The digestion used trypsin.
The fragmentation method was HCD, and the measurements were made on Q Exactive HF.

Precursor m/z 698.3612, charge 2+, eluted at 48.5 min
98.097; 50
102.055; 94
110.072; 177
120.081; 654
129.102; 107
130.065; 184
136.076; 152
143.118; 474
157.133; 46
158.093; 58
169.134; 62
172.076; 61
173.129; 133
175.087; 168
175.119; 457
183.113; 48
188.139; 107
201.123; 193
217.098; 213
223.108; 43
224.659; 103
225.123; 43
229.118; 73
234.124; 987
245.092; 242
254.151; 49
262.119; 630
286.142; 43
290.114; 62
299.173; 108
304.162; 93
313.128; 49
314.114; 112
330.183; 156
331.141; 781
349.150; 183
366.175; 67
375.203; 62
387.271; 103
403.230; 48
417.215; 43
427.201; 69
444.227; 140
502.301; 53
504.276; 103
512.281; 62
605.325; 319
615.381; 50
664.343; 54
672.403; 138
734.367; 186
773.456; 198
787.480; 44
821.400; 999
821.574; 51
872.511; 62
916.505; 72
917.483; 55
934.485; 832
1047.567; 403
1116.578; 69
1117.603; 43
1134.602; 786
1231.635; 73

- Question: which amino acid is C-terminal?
  Arginine, R.

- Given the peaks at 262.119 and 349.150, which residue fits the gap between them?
  The difference is 87.031, which corresponds to serine (S), residue mass 87.032.

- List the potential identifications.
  {"NFSLLSETTVER": "99%"}

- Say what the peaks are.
  immonium E (102.055), immonium F (120.081), y1-NH3+ (158.093), int SL-CO (173.129), y1+ (175.119), int SL-H2O (183.113), int SL (201.123), int VE (229.118), a2+ (234.124), b2-NH3+ (245.092), b2+ (262.119), y2+ (304.162), b3-H2O+ (331.141), b3+ (349.150), y3+ (403.230), b4-H2O+ (444.227), y4+ (504.276), y5+ (605.325), y6+ (734.367), y7+ (821.400), y8+ (934.485), y9+ (1047.567), y10+ (1134.602)

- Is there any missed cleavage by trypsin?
  No missed sites.

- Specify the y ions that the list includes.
  y1, y2, y3, y4, y5, y6, y7, y8, y9 and y10.

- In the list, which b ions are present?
  b2 and b3.